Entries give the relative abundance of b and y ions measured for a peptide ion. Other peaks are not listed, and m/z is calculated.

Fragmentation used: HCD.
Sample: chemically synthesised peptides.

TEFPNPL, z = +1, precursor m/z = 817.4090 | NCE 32
[
| 229.1547 | 100 | [y2]
| 231.0975 | 30 | [b2]
| 343.1976 | 9 | [y3]
| 378.1660 | 12 | [b3]
| 440.2504 | 36 | [y4]
| 475.2187 | 3 | [b4]
| 587.3188 | 15 | [y5]
| 589.2617 | 4 | [b5]
]

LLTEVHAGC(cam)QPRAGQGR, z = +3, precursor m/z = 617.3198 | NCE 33
[
| 175.1190 | 4 | [y1]
| 227.1754 | 16 | [b2]
| 328.2231 | 6 | [b3]
| 371.2094 | 1 | [y7^2+]
| 417.2205 | 2 | [y4]
| 457.2657 | 5 | [b4]
| 488.2576 | 2 | [y5]
| 515.2540 | 4 | [y9^2+]
| 543.7647 | 31 | [y10^2+]
| 579.2833 | 59 | [y11^2+]
| 647.8127 | 100 | [y12^2+]
| 693.3930 | 2 | [b6]
| 697.3469 | 40 | [y13^2+]
| 761.8682 | 27 | [y14^2+]
| 812.3921 | 75 | [y15^2+]
| 868.9341 | 6 | [y16^2+]
]

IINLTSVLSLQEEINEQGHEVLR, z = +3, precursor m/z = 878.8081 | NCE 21
[
| 227.1754 | 33 | [b2]
| 341.2183 | 36 | [b3]
| 454.3024 | 18 | [b4]
| 541.2729 | 4 | [y9^2+]
| 555.3501 | 17 | [b5]
| 642.3821 | 4 | [b6]
| 726.8575 | 5 | [y12^2+]
| 741.4505 | 6 | [b7]
| 790.8868 | 11 | [y13^2+]
| 847.4288 | 19 | [y14^2+]
| 854.5346 | 8 | [b8]
| 890.9448 | 58 | [y15^2+]
| 941.5666 | 4 | [b9]
| 947.4869 | 68 | [y16^2+]
| 997.0211 | 24 | [y17^2+]
| 1040.5371 | 77 | [y18^2+]
| 1091.0609 | 94 | [y19^2+]
| 1147.6030 | 29 | [y20^2+]
| 1204.6244 | 100 | [y21^2+]
| 1261.1665 | 7 | [y22^2+]
]

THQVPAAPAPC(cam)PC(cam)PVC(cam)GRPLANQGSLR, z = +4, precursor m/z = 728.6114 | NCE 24
[
| 175.1190 | 1 | [y1]
| 239.1139 | 4 | [b2]
| 353.1876 | 8 | [b7^2+]
| 367.1725 | 4 | [b3]
| 401.7140 | 22 | [b8^2+]
| 437.2325 | 7 | [b9^2+]
| 466.2408 | 21 | [b4]
| 485.7589 | 2 | [b10^2+]
| 508.9403 | 1 | [y14^3+]
| 565.7742 | 3 | [b11^2+]
| 594.6348 | 20 | [y16^3+]
| 634.3307 | 6 | [b6]
| 647.9783 | 2 | [y17^3+]
| 664.8463 | 2 | [y12^2+]
| 680.3292 | 100 | [y18^3+]
| 694.3159 | 2 | [b13^2+]
| 704.0083 | 1 | [y19^3+]
| 705.3679 | 47 | [b7]
| 723.0168 | 2 | [b20^3+]
| 736.3592 | 21 | [y20^3+]
| 760.0383 | 2 | [y21^3+]
| 762.9068 | 24 | [y14^2+]
| 802.4206 | 1 | [b8]
| 816.0682 | 2 | [y23^3+]
| 842.9221 | 3 | [y15^2+]
| 873.4577 | 51 | [b9]
| 891.4485 | 99 | [y16^2+]
| 971.4639 | 6 | [y17^2+]
| 1019.9902 | 57 | [y18^2+]
| 1055.5088 | 4 | [y19^2+]
| 1104.0352 | 5 | [y20^2+]
| 1130.5411 | 4 | [b11]
]